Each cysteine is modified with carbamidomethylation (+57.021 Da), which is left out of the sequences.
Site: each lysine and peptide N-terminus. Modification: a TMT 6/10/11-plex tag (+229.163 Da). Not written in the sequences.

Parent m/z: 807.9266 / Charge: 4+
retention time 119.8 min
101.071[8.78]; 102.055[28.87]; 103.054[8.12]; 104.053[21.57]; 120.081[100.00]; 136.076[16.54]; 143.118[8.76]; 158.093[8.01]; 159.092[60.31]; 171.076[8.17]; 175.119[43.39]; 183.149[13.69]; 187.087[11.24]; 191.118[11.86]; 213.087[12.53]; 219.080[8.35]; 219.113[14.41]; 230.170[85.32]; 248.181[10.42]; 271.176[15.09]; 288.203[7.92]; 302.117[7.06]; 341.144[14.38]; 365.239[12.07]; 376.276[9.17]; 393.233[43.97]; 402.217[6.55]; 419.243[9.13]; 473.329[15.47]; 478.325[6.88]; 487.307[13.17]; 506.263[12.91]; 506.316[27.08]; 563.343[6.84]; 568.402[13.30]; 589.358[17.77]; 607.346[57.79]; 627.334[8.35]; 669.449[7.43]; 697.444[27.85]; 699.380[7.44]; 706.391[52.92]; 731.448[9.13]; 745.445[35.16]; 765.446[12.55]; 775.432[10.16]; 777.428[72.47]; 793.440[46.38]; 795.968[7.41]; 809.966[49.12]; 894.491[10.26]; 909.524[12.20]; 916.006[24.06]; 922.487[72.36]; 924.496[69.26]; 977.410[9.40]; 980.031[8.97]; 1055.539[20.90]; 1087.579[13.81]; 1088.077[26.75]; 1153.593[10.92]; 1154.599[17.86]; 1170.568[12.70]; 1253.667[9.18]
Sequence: YLTWEPLKEPDQTNMFAVTSMLR, very strong, 99%
PTMs: only the fixed ones | Elemental formula: C141[13C]8H232N32[15N]2O41S2 | Calculated monoisotopic mass: 3227.6765 Da | Backbone bonds with an ion: 15 of 22 | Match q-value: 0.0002 | Residues the ladder does not order: T3-W4, P6-K8, P10-D11, T13-N14, V18-S20
Matched peaks:
mz,ion
101.071,imm Q
102.055,imm E
104.053,imm M
120.081,imm F
136.076,imm Y
158.093,y1-NH3+
159.092,imm W
175.119,y1+
191.118,FA-CO internal
213.087,PD internal
219.080,SM internal
219.113,FA internal
230.170,tag ion
271.176,y2-NH3+
288.203,y2+
341.144,PDQ internal
365.239,a1+
393.233,b1+
402.217,y3-NH3+
419.243,y3+
478.325,a2+
487.307,KE internal
506.316,b2+
568.402,PLK internal
589.358,b3-H2O+
697.444,EPLK internal
706.391,y6+
745.445,b8++
765.446,a4+
775.432,b4-H2O+
777.428,y7+
793.440,b4+
809.966,b9++
894.491,a5+
909.524,PLKEPD internal
916.006,b11++
922.487,b5+
924.496,y8+
980.031,b12++
1055.539,y9+
1087.579,b14++
1088.077,b14++ M+1

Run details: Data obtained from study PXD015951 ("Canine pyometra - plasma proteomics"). The sample was sourced from Canis lupus familiaris. Sample details: material: blood plasma. The sample was digested using trypsin. Instrument of acquisition: Q Exactive Plus.